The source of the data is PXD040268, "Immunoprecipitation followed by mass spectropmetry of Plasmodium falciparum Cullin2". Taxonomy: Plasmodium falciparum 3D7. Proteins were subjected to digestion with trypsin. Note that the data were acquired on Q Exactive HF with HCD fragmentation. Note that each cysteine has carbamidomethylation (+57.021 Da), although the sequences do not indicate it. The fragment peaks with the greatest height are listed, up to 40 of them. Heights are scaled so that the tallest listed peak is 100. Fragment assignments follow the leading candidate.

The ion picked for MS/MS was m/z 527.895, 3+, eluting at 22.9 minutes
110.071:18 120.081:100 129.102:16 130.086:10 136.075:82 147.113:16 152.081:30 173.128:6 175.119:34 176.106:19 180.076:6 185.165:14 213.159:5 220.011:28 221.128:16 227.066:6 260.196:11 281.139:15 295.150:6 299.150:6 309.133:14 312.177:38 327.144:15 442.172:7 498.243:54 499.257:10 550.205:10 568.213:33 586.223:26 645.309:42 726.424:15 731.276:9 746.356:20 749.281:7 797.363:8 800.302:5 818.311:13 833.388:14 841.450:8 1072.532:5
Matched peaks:
110.071  immonium H
120.081  immonium F
136.075  immonium Y
152.081  a1
175.119  y1
180.076  b1
295.150  y2-NH3
299.150  a2
309.133  b2-H2O
312.177  y2
327.144  b2
442.172  b3
498.243  y4
568.213  b5-H2O
586.223  b5
645.309  y5
731.276  b6-H2O
746.356  y6
749.281  b6
818.311  b7-H2O
833.388  y7
Suggested sequence: [Acetyl]-HFDGSYSTFGEHR
ID confidence: 0.85
Lower-ranked matches: n/a
Mods: acetylation on the N-terminus
Cleavages seen: 10 of 12
Protein: Alpha-2-macroglobulin (A2M, Q7SIH1)
Protein positions: 1057-1069
Species: Bos taurus
Order not shown by the fragments: G4-S5, G10-E11